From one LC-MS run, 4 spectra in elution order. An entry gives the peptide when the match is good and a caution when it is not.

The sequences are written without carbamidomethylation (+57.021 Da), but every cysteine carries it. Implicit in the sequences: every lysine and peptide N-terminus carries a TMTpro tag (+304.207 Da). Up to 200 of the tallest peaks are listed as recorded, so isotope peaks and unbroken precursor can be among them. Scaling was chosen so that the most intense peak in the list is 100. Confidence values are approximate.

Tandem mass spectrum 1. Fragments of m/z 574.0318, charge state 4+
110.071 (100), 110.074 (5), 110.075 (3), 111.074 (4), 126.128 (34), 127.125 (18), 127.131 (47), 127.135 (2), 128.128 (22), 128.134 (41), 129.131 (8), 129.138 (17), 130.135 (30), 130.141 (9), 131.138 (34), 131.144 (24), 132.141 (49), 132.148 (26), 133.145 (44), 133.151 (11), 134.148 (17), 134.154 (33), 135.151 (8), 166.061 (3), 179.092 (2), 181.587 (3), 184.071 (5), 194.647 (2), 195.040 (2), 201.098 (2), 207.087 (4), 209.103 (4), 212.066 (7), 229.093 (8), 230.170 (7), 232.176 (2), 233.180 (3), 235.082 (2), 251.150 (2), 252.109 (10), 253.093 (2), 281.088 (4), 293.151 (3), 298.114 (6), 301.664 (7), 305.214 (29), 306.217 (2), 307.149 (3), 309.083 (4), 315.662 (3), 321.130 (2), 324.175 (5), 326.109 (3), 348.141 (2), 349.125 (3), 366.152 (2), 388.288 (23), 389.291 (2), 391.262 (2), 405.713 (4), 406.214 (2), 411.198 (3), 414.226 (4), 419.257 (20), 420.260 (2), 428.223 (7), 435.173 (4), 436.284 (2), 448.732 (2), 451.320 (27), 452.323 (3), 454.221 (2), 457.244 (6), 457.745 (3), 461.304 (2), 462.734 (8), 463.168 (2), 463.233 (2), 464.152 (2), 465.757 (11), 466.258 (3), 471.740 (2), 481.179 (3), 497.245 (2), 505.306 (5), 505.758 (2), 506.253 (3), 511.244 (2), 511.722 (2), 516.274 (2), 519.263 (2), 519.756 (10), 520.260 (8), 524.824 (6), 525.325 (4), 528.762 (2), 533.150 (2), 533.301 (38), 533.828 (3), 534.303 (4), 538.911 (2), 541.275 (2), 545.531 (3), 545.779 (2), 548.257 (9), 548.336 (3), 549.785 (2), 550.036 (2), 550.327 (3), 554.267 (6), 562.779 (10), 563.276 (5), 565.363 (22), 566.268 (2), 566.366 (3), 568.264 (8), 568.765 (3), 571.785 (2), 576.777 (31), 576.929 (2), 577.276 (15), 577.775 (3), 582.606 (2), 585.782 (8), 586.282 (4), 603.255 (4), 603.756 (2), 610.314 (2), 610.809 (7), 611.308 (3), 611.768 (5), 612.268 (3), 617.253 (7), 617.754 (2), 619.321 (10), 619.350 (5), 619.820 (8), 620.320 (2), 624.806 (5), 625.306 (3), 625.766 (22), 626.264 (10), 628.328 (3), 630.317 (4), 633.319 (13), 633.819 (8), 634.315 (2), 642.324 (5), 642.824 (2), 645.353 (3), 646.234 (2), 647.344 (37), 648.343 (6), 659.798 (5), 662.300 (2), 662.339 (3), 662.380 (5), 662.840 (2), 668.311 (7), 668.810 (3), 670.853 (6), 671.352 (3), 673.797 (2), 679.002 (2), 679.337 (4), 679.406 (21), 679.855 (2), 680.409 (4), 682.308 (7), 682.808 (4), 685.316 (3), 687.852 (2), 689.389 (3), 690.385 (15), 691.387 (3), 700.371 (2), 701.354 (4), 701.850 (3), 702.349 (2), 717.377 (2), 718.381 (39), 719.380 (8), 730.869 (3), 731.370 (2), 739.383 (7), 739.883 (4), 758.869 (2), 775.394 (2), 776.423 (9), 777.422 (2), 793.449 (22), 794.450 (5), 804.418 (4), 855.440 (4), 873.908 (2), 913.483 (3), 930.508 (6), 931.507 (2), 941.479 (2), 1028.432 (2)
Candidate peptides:
- NNNAHS(ph)NNIHNNNK, probability 0.99
Intensity explained: 75%
Matched peaks: H immonium = 110.071 | H immonium M+1 = 111.074 | tag reporter = 126.128 | tag reporter = 127.125 | tag reporter = 127.131 | tag reporter = 127.135 | tag reporter = 128.128 | tag reporter = 128.134 | tag reporter = 129.131 | tag reporter = 129.138 | tag reporter = 130.135 | tag reporter = 130.141 | tag reporter = 131.138 | tag reporter = 131.144 | tag reporter = 132.141 | tag reporter = 132.148 | tag reporter = 133.145 | tag reporter = 133.151 | tag reporter = 134.148 | tag reporter = 134.154 | tag reporter = 135.151 | NN-CO internal = 201.098 | AH internal = 209.103 | NN internal = 229.093 | IH internal = 251.150 | HN internal = 252.109 | tag ion = 305.214 | tag ion M+1 = 306.217 | HNN internal = 366.152 | a1 = 391.262 | b1 = 419.257 | b1 M+1 = 420.260 | b5^2+ = 428.223 | y1 = 451.320 | y1 M+1 = 452.323 | y5-NH3^2+ = 457.244 | y5-NH3^2+ M+1 = 457.745 | b6-H3PO4^2+ = 462.734 | b6-H3PO4^2+ M+1 = 463.233 | y5^2+ = 465.757 | y5^2+ M+1 = 466.258 | a2 = 505.306 | b6^2+ = 511.722 | b2-NH3 = 516.274 | b7-H3PO4^2+ = 519.756 | b7-H3PO4^2+ M+1 = 520.260 | HS(ph)NN internal = 533.150 | b2 = 533.301 | b2 M+1 = 534.303 | b11^3+ = 538.911 | y2-NH3 = 548.336 | y2 = 565.363 | y2 M+1 = 566.366 | b8-H3PO4^2+ = 576.777 | b8-H3PO4^2+ M+1 = 577.276 | b8-H3PO4^2+ M+2 = 577.775 | b8-NH3^2+ = 617.253 | b8-NH3^2+ M+1 = 617.754 | a3 = 619.350 | b8^2+ = 625.766 | b8^2+ M+1 = 626.264 | b3-NH3 = 630.317 | b9-H3PO4^2+ = 633.319 | b9-H3PO4^2+ M+1 = 633.819 | b9-H3PO4^2+ M+2 = 634.315 | b3 = 647.344 | b3 M+1 = 648.343 | y3-NH3 = 662.380 | y9-H3PO4^2+ = 670.853 | y9-H3PO4^2+ M+1 = 671.352 | b9-NH3^2+ = 673.797 | y3 = 679.406 | y3 M+1 = 680.409 | b9^2+ = 682.308 | b9^2+ M+1 = 682.808 | a4 = 690.385 | a4 M+1 = 691.387 | b4-H2O = 700.371 | b4-NH3 = 701.354 | b4 = 718.381 | b4 M+1 = 719.380 | y10-H3PO4^2+ = 739.383 | y10-H3PO4^2+ M+1 = 739.883 | b11-H3PO4^2+ = 758.869 | y4-NH3 = 776.423 | y4-NH3 M+1 = 777.422 | y4 = 793.449 | y4 M+1 = 794.450 | b5 = 855.440 | y5-NH3 = 913.483 | y5 = 930.508 | y5 M+1 = 931.507

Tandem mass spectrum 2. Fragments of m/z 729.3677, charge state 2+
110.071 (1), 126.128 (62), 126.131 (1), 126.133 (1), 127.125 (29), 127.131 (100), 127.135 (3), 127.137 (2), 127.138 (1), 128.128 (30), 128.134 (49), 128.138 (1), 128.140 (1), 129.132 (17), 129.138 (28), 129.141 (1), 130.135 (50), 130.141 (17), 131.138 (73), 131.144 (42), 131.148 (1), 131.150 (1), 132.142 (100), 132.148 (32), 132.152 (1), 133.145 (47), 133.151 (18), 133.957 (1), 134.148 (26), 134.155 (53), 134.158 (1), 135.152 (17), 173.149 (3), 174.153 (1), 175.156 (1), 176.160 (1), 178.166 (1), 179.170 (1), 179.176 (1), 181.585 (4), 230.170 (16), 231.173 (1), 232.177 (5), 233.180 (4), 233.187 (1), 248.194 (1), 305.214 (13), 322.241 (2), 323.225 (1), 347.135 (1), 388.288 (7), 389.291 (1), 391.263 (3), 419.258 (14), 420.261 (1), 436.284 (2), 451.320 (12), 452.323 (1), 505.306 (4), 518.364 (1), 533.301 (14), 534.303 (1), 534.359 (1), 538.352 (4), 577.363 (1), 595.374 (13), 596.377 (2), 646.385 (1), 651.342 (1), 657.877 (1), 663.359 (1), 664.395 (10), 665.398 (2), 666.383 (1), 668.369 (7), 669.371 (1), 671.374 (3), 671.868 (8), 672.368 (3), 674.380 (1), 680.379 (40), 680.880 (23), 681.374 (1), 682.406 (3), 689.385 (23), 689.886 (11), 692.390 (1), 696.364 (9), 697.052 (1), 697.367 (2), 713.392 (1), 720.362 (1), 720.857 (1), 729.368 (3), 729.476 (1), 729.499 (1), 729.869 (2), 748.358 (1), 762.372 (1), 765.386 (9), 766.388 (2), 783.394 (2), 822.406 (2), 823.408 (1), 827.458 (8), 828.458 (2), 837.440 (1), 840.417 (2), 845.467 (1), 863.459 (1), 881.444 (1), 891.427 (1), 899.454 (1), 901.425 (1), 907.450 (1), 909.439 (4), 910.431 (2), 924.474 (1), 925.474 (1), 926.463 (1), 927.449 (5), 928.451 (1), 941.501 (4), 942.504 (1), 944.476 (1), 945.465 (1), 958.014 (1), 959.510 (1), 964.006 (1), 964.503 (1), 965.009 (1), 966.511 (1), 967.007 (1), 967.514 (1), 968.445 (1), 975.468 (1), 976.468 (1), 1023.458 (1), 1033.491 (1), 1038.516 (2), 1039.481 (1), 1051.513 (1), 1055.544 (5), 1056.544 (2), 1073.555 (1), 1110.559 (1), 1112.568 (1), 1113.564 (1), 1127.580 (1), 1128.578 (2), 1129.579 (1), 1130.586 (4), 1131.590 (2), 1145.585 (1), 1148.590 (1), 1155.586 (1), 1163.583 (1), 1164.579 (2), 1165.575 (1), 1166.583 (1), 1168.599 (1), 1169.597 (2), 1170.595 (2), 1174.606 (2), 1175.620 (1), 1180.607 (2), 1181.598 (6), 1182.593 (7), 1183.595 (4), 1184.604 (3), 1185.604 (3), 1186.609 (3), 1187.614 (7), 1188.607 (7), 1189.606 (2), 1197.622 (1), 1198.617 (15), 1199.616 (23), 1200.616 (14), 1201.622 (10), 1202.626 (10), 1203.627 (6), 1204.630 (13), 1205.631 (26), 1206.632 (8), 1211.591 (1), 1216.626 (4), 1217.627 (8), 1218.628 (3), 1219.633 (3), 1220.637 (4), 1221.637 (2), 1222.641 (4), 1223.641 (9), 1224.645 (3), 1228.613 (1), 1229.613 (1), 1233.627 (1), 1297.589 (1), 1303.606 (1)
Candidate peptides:
- NNYS(ph)GSK, probability 0.95
Intensity explained: 72%
Matched peaks: tag reporter = 126.128 | tag reporter = 126.131 | tag reporter = 126.133 | tag reporter = 127.125 | tag reporter = 127.131 | tag reporter = 127.135 | tag reporter = 127.137 | tag reporter = 127.138 | tag reporter = 128.128 | tag reporter = 128.134 | tag reporter = 128.138 | tag reporter = 128.140 | tag reporter = 129.132 | tag reporter = 129.138 | tag reporter = 129.141 | tag reporter = 130.135 | tag reporter = 130.141 | tag reporter = 131.138 | tag reporter = 131.144 | tag reporter = 131.148 | tag reporter = 131.150 | tag reporter = 132.142 | tag reporter = 132.148 | tag reporter = 132.152 | tag reporter = 133.145 | tag reporter = 133.151 | tag reporter = 134.148 | tag reporter = 134.155 | tag reporter = 134.158 | tag reporter = 135.152 | tag ion = 305.214 | a1 = 391.263 | b1 = 419.258 | b1 M+1 = 420.261 | y1 = 451.320 | y1 M+1 = 452.323 | a2 = 505.306 | b2 = 533.301 | b2 M+1 = 534.303 | y2 = 538.352 | y3-H2O = 577.363 | y3 = 595.374 | y3 M+1 = 596.377 | y4-H3PO4 = 664.395 | y4-H3PO4 M+1 = 665.398 | a3 = 668.369 | a3 M+1 = 669.371 | p-H3PO4^2+ = 680.379 | p-H3PO4^2+ M+1 = 680.880 | b3 = 696.364 | b3 M+1 = 697.367 | p-H2O^2+ = 720.362 | p-NH3^2+ = 720.857 | p^2+ = 729.368 | p^2+ M+1 = 729.869 | y4 = 762.372 | b4-H3PO4 = 765.386 | b4-H3PO4 M+1 = 766.388 | b5-H3PO4 = 822.406 | b5-H3PO4 M+1 = 823.408 | y5-H3PO4 = 827.458 | y5-H3PO4 M+1 = 828.458 | b6-H3PO4 = 909.439 | y6-H3PO4 = 941.501 | y6-H3PO4 M+1 = 942.504 | y6 = 1039.481

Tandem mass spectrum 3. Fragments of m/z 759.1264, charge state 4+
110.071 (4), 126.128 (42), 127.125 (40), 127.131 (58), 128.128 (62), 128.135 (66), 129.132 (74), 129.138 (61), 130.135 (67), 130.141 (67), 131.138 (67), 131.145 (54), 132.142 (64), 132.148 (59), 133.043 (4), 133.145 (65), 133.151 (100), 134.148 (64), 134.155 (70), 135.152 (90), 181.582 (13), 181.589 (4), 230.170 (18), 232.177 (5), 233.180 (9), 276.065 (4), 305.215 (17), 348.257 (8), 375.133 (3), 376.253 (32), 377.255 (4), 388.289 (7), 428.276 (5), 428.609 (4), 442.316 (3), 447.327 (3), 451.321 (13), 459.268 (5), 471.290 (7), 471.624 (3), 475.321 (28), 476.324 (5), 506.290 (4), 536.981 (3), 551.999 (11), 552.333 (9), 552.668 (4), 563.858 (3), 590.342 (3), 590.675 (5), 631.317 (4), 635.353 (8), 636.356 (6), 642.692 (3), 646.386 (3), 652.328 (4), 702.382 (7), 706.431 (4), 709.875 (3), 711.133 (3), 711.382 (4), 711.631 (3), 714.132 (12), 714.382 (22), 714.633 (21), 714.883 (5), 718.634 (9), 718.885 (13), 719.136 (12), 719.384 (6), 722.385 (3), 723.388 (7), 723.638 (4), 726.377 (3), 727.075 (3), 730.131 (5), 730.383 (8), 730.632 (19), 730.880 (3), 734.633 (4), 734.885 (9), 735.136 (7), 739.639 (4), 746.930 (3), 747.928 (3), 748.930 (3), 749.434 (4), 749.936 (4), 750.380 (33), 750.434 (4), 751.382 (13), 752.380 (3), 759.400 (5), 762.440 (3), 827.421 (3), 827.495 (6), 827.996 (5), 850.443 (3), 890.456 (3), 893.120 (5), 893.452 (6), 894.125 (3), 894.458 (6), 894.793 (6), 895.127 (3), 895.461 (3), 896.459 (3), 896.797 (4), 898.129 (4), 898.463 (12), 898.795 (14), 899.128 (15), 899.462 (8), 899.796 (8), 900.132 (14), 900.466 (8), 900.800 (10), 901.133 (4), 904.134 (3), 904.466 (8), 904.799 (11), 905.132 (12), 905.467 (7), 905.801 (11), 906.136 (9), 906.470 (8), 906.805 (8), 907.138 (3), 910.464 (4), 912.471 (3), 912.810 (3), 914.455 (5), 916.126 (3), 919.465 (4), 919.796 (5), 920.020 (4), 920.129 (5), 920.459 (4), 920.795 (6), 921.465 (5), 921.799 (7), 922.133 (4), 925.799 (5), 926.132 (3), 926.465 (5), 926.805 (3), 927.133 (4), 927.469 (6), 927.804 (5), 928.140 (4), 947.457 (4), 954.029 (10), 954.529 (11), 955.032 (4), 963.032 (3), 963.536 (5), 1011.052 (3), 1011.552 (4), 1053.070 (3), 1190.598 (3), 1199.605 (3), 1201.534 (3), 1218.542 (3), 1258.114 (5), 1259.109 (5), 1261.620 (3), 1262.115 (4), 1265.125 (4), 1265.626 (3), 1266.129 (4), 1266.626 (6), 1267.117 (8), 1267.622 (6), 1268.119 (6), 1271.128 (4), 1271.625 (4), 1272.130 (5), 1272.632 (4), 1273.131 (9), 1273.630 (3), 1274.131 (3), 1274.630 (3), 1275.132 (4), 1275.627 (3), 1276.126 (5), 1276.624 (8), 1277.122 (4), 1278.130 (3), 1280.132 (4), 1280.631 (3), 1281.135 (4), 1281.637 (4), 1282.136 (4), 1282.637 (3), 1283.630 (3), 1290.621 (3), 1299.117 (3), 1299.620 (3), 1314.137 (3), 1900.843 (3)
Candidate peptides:
- AVCDM(ox)NS(ph)SDIEERNEKK, probability 0.55
- AVCDM(ox)NSS(ph)DIEERNEKK, probability 0.45
Same sequence; the site is what is uncertain.
Matched peaks for the leading candidate: tag reporter = 126.128 | tag reporter = 127.125 | tag reporter = 127.131 | tag reporter = 128.128 | tag reporter = 128.135 | tag reporter = 129.132 | tag reporter = 129.138 | tag reporter = 130.135 | tag reporter = 130.141 | tag reporter = 131.138 | tag reporter = 131.145 | tag reporter = 132.142 | tag reporter = 132.148 | C(cam) immonium = 133.043 | tag reporter = 133.145 | tag reporter = 133.151 | tag reporter = 134.148 | tag reporter = 134.155 | tag reporter = 135.152 | tag ion = 305.215 | a1 = 348.257 | VCD internal = 375.133 | b1 = 376.253 | b1 M+1 = 377.255 | y5^3+ = 428.276 | y5^3+ M+1 = 428.609 | y2^2+ = 442.316 | a2 = 447.327 | y1 = 451.321 | y6^3+ = 471.290 | y6^3+ M+1 = 471.624 | b2 = 475.321 | b2 M+1 = 476.324 | y8^3+ = 551.999 | y8^3+ M+1 = 552.333 | y8^3+ M+2 = 552.668 | y4^2+ = 563.858 | y9^3+ = 590.342 | y9^3+ M+1 = 590.675 | b3 = 635.353 | b3 M+1 = 636.356 | y6^2+ = 706.431 | a4 = 722.385 | p-H3PO4^4+ = 734.633 | p-H3PO4^4+ M+1 = 734.885 | p-H3PO4^4+ M+2 = 735.136 | b4 = 750.380 | b4 M+1 = 751.382 | b4 M+2 = 752.380 | y7-NH3^2+ = 762.440 | y8^2+ = 827.495 | y8^2+ M+1 = 827.996 | y10-NH3^2+ = 920.020 | b6-CH4SO = 947.457 | y11-H3PO4^2+ = 963.032 | y11-H3PO4^2+ M+1 = 963.536

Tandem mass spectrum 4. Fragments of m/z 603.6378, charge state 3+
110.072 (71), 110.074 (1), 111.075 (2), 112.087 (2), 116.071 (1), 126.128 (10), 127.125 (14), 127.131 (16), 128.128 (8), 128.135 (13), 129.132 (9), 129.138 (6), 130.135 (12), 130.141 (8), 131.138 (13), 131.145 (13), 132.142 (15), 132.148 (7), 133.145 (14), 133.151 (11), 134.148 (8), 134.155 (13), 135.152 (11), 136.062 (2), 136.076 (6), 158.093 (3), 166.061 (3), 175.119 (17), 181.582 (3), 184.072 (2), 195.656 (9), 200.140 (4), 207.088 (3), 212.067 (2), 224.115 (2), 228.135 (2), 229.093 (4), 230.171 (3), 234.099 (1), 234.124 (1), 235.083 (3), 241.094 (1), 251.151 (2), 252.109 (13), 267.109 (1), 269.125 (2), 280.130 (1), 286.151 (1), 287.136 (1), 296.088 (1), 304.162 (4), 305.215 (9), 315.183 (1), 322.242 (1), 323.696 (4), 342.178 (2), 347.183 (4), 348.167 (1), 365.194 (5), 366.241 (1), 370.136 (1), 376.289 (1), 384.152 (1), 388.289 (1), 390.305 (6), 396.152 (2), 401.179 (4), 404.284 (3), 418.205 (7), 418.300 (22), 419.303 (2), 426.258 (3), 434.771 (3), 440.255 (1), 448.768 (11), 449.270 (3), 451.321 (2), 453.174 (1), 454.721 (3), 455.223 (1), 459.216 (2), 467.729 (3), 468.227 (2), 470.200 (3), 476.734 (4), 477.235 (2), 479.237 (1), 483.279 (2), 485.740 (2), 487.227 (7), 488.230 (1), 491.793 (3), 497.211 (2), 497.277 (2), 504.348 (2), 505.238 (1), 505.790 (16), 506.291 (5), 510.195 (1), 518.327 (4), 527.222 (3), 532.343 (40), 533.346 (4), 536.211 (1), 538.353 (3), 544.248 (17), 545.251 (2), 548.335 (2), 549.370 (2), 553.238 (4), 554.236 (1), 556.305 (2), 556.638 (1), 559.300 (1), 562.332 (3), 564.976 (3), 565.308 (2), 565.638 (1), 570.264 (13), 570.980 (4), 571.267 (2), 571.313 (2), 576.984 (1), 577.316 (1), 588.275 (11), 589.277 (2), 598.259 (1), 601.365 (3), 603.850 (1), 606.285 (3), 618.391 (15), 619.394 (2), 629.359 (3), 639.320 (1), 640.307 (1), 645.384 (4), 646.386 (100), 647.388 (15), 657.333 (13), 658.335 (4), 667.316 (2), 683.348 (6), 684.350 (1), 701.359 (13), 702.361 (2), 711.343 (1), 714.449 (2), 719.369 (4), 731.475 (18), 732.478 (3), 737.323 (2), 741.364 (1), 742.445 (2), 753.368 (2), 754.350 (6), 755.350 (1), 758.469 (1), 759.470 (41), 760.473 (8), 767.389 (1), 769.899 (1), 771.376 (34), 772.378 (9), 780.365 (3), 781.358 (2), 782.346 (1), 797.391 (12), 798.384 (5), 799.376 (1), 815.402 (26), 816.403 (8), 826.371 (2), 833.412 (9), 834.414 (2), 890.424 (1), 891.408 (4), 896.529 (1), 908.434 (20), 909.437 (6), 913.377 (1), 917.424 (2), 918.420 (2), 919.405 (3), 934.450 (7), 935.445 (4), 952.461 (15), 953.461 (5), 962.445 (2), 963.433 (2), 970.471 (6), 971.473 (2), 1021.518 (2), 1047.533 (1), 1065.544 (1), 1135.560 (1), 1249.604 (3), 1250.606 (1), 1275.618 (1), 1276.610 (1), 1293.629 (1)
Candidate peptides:
- INNIHNITS(ph)NER, probability 0.95
Intensity explained: 68%
Matched peaks: H immonium = 110.072 | H immonium M+1 = 111.075 | R-NH3 immonium = 112.087 | tag reporter = 126.128 | tag reporter = 127.125 | tag reporter = 127.131 | tag reporter = 128.128 | tag reporter = 128.135 | tag reporter = 129.132 | tag reporter = 129.138 | tag reporter = 130.135 | tag reporter = 130.141 | tag reporter = 131.138 | tag reporter = 131.145 | tag reporter = 132.142 | tag reporter = 132.148 | tag reporter = 133.145 | tag reporter = 133.151 | tag reporter = 134.148 | tag reporter = 134.155 | tag reporter = 135.152 | y1-NH3 = 158.093 | y1 = 175.119 | NI-CO internal = 200.140 | HN-CO internal = 224.115 | NI internal = 228.135 | NN internal = 229.093 | IH internal = 251.151 | HN internal = 252.109 | y2-H2O = 286.151 | y2-NH3 = 287.136 | y2 = 304.162 | tag ion = 305.215 | NNI internal = 342.178 | NIH internal = 365.194 | a1 = 390.305 | y3-NH3 = 401.179 | y3 = 418.205 | b1 = 418.300 | b1 M+1 = 419.303 | b5-NH3^2+ = 440.255 | b5^2+ = 448.768 | b5^2+ M+1 = 449.270 | y8-H3PO4^2+ = 476.734 | y8-H3PO4^2+ M+1 = 477.235 | NNIH internal = 479.237 | y4-H3PO4 = 487.227 | y4-H3PO4 M+1 = 488.230 | b6-NH3^2+ = 497.277 | a2 = 504.348 | b6^2+ = 505.790 | b6^2+ M+1 = 506.291 | b2 = 532.343 | b2 M+1 = 533.346 | b7^2+ = 562.332 | p-H3PO4^3+ = 570.980 | p-H3PO4^3+ M+1 = 571.313 | y5-H3PO4 = 588.275 | y5-H3PO4 M+1 = 589.277 | a3 = 618.391 | a3 M+1 = 619.394 | b3-NH3 = 629.359 | b3 = 646.386 | b3 M+1 = 647.388 | y6-H3PO4 = 701.359 | y6-H3PO4 M+1 = 702.361 | a4 = 731.475 | a4 M+1 = 732.478 | b4-NH3 = 742.445 | b4 = 759.470 | b4 M+1 = 760.473 | y7-H3PO4 = 815.402 | y7-H3PO4 M+1 = 816.403 | b5 = 896.529 | y7 = 913.377 | y8-H3PO4 = 952.461 | y8-H3PO4 M+1 = 953.461 | y9-H3PO4 = 1065.544 | y11-H3PO4 = 1293.629

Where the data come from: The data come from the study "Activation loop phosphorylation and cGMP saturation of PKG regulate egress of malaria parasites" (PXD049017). Sample origin: Plasmodium falciparum 3D7. The study examines how stimulation loop phosphorylation (T695) and cGMP binding regulate the Plasmodium falciparum cGMP-dependent protein kinase PKG during egress. Schizonts from a PKG-GFP control line and rapamycin-treated T695A and T695E mutant lines were synchronised with compound 2, released for 15 minutes, and profiled by TMTpro 18-plex phosphoproteomics. All conditions are mixed in each run. Sample conditions: strain: 3D7; material: schizonts; treatment: compound 2 for 2 h then washout for 15 min; extract: phosphopeptides (SMOAC TiO2 and Fe-NTA), high pH reversed-phase fraction; tmt mix: PKG-GFP control, pkg T695A and pkg T695E lines (rapamycin treated), 3 biological x 2 technical replicates; fraction: 4. Digest: trypsin. Note that the data were acquired on Orbitrap Eclipse with HCD fragmentation.